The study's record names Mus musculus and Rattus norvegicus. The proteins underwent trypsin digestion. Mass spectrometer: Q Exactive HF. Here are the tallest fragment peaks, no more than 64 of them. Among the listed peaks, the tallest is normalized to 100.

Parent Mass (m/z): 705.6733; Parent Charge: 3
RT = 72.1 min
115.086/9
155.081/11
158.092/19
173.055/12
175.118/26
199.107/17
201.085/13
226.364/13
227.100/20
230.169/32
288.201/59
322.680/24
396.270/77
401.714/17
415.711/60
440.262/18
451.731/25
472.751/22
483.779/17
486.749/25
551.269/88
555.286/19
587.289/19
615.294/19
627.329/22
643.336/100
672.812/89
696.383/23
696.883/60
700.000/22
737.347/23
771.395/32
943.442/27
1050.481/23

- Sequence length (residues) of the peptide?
  17 amino acid residues.

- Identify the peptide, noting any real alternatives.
  [+229.1629]-REEGEAAEAGDQPEELR [99%]

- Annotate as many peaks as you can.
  {"y5": 643.336, "b11++": 672.812, "b8++": 551.269, "b5++": 415.711, "y2": 288.201, "cleaved tag": 230.169, "y6": 771.395, "y8": 943.442, "y1": 175.118, "b7++": 486.749, "b3++": 322.680, "b3-NH3": 627.329, "prec-NH3+++": 700.000, "internal PE": 227.100, "y1-NH3": 158.092, "b10++": 615.294, "internal PE-CO": 199.107, "internal EA": 201.085, "internal GD": 173.055}

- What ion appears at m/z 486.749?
  It is b7++ at m/z 486.749: the first 7 residues (REEGEAA), charge 2+.